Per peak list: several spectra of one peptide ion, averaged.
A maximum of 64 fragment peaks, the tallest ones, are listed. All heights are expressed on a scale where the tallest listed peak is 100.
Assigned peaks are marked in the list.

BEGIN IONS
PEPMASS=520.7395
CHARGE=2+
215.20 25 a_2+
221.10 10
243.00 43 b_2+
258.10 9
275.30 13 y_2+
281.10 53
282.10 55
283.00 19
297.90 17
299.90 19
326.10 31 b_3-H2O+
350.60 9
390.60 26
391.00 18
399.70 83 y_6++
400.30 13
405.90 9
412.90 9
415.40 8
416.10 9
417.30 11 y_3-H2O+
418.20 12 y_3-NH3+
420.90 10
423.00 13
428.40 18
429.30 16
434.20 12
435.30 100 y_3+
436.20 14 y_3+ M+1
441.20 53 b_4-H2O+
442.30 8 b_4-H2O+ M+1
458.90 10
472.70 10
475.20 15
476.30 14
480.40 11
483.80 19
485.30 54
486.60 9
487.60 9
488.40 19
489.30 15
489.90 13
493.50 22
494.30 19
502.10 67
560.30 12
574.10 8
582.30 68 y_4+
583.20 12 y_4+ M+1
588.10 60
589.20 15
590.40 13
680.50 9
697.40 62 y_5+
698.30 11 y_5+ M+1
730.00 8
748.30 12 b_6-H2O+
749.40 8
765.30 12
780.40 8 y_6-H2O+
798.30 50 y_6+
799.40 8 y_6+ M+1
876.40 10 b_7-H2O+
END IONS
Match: EITDFC[Carbamidomethyl]QK
Probability: 99%
Alternatives: none found
Chemical formula: C44H69N11O16S
Calculated mass: 1039.4644 Da
Cleavages seen: 5 of 7

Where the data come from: Sampled organism(s): Schizosaccharomyces pombe. Fragment ions were generated by CID. Fragment tolerance: 0.5 m/z.